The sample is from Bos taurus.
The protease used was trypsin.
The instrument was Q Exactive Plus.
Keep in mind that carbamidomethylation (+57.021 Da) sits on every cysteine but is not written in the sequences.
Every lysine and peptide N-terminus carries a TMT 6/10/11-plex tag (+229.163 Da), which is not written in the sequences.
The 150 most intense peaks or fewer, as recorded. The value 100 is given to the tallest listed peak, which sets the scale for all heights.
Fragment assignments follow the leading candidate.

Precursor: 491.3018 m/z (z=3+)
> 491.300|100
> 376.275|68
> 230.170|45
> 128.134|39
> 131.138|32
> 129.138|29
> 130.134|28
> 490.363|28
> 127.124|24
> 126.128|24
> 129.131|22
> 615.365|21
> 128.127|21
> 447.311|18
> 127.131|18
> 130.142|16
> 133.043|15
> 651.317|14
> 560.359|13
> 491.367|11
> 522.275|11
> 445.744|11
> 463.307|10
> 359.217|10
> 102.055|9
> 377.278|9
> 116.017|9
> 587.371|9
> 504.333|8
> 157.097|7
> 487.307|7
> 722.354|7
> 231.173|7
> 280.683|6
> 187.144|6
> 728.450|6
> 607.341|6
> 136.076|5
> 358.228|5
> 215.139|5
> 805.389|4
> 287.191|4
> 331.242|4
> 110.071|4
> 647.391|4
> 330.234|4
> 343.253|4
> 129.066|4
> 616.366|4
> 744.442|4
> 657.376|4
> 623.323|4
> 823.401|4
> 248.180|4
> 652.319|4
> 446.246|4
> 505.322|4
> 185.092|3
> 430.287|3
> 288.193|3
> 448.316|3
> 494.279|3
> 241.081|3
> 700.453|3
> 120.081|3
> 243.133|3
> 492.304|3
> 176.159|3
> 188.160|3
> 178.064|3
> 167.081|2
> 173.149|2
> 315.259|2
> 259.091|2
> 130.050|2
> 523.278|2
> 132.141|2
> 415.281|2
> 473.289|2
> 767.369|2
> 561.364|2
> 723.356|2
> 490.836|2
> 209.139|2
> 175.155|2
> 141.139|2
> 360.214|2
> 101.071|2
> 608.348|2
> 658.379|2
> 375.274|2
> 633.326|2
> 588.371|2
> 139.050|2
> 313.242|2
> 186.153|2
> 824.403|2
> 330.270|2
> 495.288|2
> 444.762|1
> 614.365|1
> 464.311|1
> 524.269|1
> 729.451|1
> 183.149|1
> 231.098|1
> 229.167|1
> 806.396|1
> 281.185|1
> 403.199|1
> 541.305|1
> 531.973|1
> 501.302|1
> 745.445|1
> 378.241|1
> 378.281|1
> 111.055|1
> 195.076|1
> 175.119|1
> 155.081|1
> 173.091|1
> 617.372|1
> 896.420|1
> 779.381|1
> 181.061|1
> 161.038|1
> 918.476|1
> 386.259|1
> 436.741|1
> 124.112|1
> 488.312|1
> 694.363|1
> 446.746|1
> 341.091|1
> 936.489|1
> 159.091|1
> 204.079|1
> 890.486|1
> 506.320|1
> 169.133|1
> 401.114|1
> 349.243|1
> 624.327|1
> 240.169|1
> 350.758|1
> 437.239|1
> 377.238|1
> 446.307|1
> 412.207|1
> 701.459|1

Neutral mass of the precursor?
1470.884 Da [(m/z − 1.00728) × 3].

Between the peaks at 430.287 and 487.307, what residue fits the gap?
Taking the difference yields 57.020, in agreement with glycine (G), residue mass 57.021.

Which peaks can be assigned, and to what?
precursor+++ = 491.300 | y1+ = 376.275 | intact tag = 230.170 | reporter = 128.134 | reporter = 131.138 | reporter = 129.138 | reporter = 130.134 | reporter = 127.124 | reporter = 126.128 | reporter = 129.131 | b4+ = 615.365 | reporter = 128.127 | reporter = 127.131 | reporter = 130.142 | y3+ = 560.359 | y2+ = 463.307 | y1+ iso1 = 377.278 | a4+ = 587.371 | b3+ = 487.307 | intact tag iso1 = 231.173 | y3++ = 280.683 | b5+ = 728.450 | y4+ = 647.391 | b1+ = 343.253 | b4+ iso1 = 616.366 | y5+ = 744.442 | b2+ = 430.287 | a5+ = 700.453 | a1+ = 315.259 | reporter iso1 = 132.141 | y3+ iso1 = 561.364 | Q immonium = 101.071 | a4+ iso1 = 588.371 | y2+ iso1 = 464.311 | b5+ iso1 = 729.451 | y3++ iso1 = 281.185 | y5+ iso1 = 745.445 | y1+ iso2 = 378.281 | b4+ iso2 = 617.372 | b3+ iso1 = 488.312 | a5+ iso1 = 701.459

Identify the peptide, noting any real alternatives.
LSGQLPSPSK - confident, 99%

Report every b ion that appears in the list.
b1, b2, b3, b4 and b5.

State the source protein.
Protein HP-20 homolog (Q2KIT0), residues 75 to 84.